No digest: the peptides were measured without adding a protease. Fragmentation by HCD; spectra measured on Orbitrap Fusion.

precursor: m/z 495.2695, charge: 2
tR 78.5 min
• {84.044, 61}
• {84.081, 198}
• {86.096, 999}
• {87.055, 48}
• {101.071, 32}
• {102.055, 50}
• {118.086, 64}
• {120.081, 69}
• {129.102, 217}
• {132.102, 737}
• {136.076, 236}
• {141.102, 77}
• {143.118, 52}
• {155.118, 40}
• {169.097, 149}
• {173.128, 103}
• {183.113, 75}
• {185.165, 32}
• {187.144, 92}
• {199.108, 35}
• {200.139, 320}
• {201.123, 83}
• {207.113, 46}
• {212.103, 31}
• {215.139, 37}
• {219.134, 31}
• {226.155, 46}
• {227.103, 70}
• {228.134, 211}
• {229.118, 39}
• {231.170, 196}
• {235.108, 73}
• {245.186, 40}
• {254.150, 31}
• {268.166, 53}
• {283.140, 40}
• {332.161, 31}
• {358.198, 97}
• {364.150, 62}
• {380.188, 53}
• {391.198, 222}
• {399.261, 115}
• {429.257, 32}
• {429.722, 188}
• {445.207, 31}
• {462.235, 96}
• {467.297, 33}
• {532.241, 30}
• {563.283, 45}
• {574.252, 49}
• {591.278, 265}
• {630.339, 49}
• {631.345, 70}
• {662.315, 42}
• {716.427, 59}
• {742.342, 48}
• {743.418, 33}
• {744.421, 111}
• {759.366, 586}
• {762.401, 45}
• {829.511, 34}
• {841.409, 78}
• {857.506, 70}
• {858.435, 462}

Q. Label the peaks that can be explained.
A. 132.102: y1, 231.170: y2, 399.261: y4, 762.401: y7, 228.134: b2, 391.198: b3, 462.235: b4, 591.278: b5, 759.366: b7, 858.435: b8, 445.207: b4-NH3, 574.252: b5-NH3, 742.342: b7-NH3, 841.409: b8-NH3, 87.055: a1, 200.139: a2, 563.283: a5, 141.102: PA-CO internal, 169.097: PA internal, 199.108: EP-CO internal, 207.113: YA-CO internal, 227.103: EP internal, 235.108: YA internal, 268.166: PAV internal, 364.150: YAE internal, 84.044: imm E-H2O, 86.096: imm L/I, 102.055: imm E, 136.076: imm Y

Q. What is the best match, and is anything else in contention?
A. NLYAEPAVL
ID confidence: confident